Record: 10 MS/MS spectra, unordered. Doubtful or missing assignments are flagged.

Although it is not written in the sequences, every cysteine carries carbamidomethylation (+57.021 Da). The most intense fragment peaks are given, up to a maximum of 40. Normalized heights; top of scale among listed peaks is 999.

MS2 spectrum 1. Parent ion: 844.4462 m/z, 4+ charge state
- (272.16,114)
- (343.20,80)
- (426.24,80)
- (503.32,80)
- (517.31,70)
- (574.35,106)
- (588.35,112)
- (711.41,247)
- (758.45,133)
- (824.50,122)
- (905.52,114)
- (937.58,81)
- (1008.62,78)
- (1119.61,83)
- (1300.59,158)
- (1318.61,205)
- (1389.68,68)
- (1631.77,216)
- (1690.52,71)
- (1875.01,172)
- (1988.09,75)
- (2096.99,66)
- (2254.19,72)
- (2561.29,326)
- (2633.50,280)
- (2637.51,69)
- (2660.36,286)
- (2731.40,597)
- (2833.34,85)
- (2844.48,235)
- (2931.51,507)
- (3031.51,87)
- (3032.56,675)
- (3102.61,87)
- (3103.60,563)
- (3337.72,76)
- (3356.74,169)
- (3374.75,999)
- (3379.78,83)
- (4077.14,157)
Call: TGLATSLAVFCHELPHELGDFAALLHAGLSVK
Certainty: near certain, 99%
Mass error: +1.9 ppm | Explained intensity: 70% | From protein: Zinc transporter ZIP4 (Slc39a4, Q78IQ7)
Fragment ions: {"3374.75": "parent", "3032.56": "y28", "2731.40": "y25", "3103.60": "y29", "2931.51": "y27", "2561.29": "y23", "2660.36": "y24", "711.41": "y7", "2844.48": "y26", "1875.01": "y18", "824.50": "y8", "272.16": "b3", "574.35": "y6", "937.58": "y9", "426.24": "b5-H2O", "343.20": "b4", "503.32": "y5", "1008.62": "y10", "1988.09": "y19", "2254.19": "y21"}

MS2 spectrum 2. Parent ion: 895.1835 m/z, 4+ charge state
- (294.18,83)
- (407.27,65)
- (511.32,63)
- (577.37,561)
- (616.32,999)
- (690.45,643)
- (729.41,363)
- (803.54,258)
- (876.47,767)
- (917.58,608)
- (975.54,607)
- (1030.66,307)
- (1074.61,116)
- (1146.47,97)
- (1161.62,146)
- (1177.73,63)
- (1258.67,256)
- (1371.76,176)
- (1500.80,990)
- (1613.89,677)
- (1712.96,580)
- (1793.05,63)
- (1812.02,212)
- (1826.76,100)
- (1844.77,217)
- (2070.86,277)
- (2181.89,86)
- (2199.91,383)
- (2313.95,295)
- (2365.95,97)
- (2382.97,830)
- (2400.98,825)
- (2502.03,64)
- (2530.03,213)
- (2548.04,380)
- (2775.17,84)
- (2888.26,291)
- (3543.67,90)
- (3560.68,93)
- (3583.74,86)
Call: EATSHFQESEPFSHTEPEENSFLNLLGLIFK
Certainty: very likely, 90%
Mass error: +0.0 ppm | Explained intensity: 51% | From protein: Condensin complex subunit 1 (Ncapd2, Q8K2Z4)
Fragment ions: {"2382.97": "b21-H2O", "2400.98": "b21", "690.45": "y6", "917.58": "y8", "577.37": "y5", "2199.91": "b19", "2548.04": "b22", "1030.66": "y9", "2313.95": "b20", "2888.26": "b25", "2070.86": "b18", "803.54": "y7", "1844.77": "b16", "2530.03": "b22-H2O", "1826.76": "b16-H2O", "1146.47": "b10", "2181.89": "b19-H2O", "2775.17": "b24", "294.18": "y2", "407.27": "y3", "1177.73": "y10"}

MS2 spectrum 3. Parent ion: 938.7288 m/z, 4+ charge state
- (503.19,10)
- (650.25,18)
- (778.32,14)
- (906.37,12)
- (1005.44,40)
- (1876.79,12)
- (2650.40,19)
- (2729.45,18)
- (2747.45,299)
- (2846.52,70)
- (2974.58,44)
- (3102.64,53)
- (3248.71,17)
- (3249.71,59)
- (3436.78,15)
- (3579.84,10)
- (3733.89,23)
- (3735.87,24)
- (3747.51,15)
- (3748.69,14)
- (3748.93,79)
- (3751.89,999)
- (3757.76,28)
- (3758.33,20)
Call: no confident match

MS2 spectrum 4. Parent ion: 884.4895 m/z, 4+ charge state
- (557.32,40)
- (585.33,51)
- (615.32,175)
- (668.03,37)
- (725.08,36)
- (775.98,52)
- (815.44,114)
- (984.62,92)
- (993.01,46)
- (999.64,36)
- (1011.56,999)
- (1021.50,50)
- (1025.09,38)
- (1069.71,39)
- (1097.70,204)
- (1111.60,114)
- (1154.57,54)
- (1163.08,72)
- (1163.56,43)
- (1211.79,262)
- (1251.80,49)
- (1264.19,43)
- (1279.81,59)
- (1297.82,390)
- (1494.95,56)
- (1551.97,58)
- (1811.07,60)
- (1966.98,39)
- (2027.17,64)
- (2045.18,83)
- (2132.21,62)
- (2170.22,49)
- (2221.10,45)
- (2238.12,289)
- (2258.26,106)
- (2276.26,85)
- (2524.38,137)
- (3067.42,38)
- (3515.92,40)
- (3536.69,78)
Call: KPSKALLFVILSPVGPYFSSGSFTPVSLWANPK
Certainty: very likely, 90%
Mass error: -1.1 ppm | Explained intensity: 75% | From protein: Branched-chain-amino-acid aminotransferase, cytosolic (Bcat1, P24288)
Fragment ions: {"1011.56": "y9", "1297.82": "b12", "2238.12": "y21", "1097.70": "b10", "615.32": "y5", "2524.38": "b24", "815.44": "y7", "2258.26": "b22-H2O", "984.62": "b9", "2276.26": "b22", "2045.18": "b19", "1163.08": "y22^2", "2027.17": "b19-H2O", "2132.21": "b20", "1811.07": "b17", "1279.81": "b12-H2O", "1154.57": "y22-NH3^2", "775.98": "b15^2", "1021.50": "y19^2", "2221.10": "y21-NH3", "1069.71": "a10", "1966.98": "y18-H2O"}

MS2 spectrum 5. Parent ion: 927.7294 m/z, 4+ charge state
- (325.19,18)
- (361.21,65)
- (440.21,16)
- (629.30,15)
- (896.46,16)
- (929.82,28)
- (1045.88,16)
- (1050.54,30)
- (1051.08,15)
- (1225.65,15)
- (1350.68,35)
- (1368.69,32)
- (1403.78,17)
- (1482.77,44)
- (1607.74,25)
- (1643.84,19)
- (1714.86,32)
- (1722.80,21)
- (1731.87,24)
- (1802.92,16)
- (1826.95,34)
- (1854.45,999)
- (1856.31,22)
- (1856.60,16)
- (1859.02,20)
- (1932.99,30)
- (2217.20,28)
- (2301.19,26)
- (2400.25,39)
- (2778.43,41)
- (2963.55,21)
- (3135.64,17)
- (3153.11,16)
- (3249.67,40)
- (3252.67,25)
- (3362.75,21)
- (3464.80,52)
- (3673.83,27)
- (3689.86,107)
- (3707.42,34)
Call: NETLDATHLAEFHQIEGVIADHGLTLGHLMGVLR
Certainty: toss-up, 60%
Runners-up: something else - toss-up, 40%
Fragment ions: {"1854.45": "parent^2", "3464.80": "y32", "1607.74": "b14", "2963.55": "y27", "1859.02": "y18", "3135.64": "y29", "1403.78": "y13", "440.21": "b4-H2O", "1045.88": "y29^3", "1051.08": "y20^2"}

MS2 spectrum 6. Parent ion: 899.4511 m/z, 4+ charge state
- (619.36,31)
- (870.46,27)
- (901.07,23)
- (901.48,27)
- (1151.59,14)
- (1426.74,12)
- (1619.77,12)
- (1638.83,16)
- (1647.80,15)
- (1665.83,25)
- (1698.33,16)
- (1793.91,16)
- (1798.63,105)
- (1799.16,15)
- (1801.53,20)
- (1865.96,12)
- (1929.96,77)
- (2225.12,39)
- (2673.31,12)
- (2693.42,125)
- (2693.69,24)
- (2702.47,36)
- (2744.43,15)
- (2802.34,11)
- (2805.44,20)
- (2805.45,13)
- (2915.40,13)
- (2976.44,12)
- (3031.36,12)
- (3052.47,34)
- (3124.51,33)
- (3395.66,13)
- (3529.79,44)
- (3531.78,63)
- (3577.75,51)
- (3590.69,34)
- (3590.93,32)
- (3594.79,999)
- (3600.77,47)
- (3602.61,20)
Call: SIASLAHLEELYNSHPIVATTCM[+15.9949]GINHPIFSR
Certainty: toss-up, 60%
Runners-up: something else - toss-up, 40%
Fragment ions: {"3594.79": "parent", "1929.96": "y17", "3052.47": "y26", "619.36": "y5", "870.46": "y7", "1665.83": "b15", "1647.80": "b15-H2O", "2915.40": "y25", "2976.44": "b27", "2673.31": "y23", "2802.34": "y24"}

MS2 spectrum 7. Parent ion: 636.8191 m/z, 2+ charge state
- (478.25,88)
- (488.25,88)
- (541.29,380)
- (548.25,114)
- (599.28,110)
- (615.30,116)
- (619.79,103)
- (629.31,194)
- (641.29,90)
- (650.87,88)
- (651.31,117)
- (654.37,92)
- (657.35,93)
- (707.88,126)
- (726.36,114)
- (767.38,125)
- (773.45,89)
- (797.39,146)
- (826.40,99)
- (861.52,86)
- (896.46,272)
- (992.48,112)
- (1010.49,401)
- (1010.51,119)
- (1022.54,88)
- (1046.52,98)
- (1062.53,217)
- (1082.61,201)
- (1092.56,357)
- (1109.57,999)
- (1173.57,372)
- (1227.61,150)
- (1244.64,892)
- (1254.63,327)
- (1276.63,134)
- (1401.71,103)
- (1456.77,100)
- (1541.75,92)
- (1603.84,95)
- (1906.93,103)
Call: no peptide assigned

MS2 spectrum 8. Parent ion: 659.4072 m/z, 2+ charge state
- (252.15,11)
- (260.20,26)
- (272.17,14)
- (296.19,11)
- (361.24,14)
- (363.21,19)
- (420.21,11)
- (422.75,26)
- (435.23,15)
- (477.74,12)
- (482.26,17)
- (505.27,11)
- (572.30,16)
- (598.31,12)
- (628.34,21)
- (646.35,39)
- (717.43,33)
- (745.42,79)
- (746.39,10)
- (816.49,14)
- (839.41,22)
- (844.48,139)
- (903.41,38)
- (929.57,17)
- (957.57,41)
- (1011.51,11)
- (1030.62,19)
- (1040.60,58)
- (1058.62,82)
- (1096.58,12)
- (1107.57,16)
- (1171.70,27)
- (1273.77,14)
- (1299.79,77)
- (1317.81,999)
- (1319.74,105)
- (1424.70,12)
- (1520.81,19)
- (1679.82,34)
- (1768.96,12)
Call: RTSLTSVVLTLK
Certainty: very likely, 95%
Mass error: -2.2 ppm | Explained intensity: 75% | From protein: Probable ATP-dependent RNA helicase DHX40 (Dhx40, Q6PE54)
Fragment ions: {"1317.81": "parent", "844.48": "b8", "1058.62": "b10", "745.42": "b7", "1040.60": "b10-H2O", "957.57": "b9", "646.35": "b6", "717.43": "a7", "1171.70": "b11", "260.20": "y2", "422.75": "b8^2", "628.34": "b6-H2O", "1030.62": "a10", "929.57": "a9", "361.24": "y3", "816.49": "a8"}

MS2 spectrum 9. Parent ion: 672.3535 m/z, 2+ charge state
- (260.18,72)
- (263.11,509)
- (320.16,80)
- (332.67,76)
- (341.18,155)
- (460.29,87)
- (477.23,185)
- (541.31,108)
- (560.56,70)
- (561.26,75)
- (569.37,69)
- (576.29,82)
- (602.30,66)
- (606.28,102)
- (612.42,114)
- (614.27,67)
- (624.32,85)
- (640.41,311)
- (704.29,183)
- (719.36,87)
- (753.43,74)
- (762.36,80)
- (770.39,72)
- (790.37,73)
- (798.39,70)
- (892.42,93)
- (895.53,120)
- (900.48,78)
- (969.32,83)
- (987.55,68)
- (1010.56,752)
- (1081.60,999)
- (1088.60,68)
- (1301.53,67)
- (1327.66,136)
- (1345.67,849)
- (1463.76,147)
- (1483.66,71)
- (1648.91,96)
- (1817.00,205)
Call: unknown

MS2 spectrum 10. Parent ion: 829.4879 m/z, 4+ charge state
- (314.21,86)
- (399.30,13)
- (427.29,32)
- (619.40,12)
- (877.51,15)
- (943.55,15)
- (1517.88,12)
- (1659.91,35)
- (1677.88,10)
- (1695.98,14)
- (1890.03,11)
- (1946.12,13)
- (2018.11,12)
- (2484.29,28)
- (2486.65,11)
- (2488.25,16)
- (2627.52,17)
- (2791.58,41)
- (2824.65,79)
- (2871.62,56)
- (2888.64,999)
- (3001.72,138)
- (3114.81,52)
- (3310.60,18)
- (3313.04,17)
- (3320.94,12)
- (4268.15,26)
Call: SLLIPYLDNLVKHLHSIM[+15.9949]VLKLQELIQK
Certainty: toss-up, 60%
Runners-up: something else - toss-up, 40%
Fragment ions: {"2888.64": "y24", "3001.72": "y25", "314.21": "b3", "2824.65": "y24-CH4SO", "2871.62": "y24-NH3", "3114.81": "y26", "2791.58": "y23", "427.29": "b4", "1695.98": "y14", "399.30": "a4", "1946.12": "y16"}

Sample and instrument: The sample derives from Mus musculus. The study examines the role of Lima1 in mouse embryos and pluripotent stem cells, including its control by the naive pluripotency circuit and its function in membrane blebbing and mitochondrial energetics. This proteomics dataset identifies potential Lima1 interactors by proximity-dependent biotinylation followed by enrichment of biotinylated peptides. The digestion used trypsin. The spectra were recorded on timsTOF Pro. Fragments with a clear isotope pattern were recalculated as singly charged ions.